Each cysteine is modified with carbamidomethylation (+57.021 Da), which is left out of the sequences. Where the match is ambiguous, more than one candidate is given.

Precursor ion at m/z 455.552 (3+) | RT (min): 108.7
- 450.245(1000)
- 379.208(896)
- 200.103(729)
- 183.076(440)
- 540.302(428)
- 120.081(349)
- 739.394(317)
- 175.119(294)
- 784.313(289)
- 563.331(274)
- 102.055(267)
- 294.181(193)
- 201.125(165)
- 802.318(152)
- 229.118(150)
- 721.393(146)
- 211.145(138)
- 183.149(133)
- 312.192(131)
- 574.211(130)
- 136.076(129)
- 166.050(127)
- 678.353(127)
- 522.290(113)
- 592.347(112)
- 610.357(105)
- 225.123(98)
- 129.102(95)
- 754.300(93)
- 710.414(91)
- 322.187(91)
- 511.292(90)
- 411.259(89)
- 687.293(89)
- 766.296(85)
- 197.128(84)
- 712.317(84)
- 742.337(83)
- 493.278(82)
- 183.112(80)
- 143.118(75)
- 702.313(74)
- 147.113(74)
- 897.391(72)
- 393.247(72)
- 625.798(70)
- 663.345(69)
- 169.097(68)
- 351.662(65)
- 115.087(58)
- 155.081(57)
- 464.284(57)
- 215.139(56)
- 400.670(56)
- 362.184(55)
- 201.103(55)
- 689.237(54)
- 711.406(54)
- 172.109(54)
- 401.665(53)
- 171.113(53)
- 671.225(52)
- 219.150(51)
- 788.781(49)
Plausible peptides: {"LDSAYLDIAGFR plus an aluminium ion in place of three protons (+23.958 Da), site not determined": "low", "LDSAYIDIAGFR with an aluminium ion in place of three protons (+23.958 Da) (unlocalised)": "low"}
Fragment annotation under the best match:
- 120.081: imm F
- 136.076: imm Y
- 175.119: y1
- 201.125: a2
- 229.118: b2
- 322.187: y2
- 351.662: y6(2+)
- 362.184: y3-17
- 379.208: y3
- 450.245: y4
- 563.331: y5
- 702.313: y6
- 784.313: b7-18
- 802.318: b7
- 897.391: b8-18

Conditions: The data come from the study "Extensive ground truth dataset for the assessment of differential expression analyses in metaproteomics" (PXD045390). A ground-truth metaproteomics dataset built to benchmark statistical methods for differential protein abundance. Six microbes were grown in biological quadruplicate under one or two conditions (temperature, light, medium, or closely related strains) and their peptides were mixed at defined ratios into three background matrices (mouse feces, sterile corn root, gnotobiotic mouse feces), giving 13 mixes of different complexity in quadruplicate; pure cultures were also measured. Peptides were produced with trypsin as the protease. The spectra come from Orbitrap Exploris 480, and fragmentation was by HCD.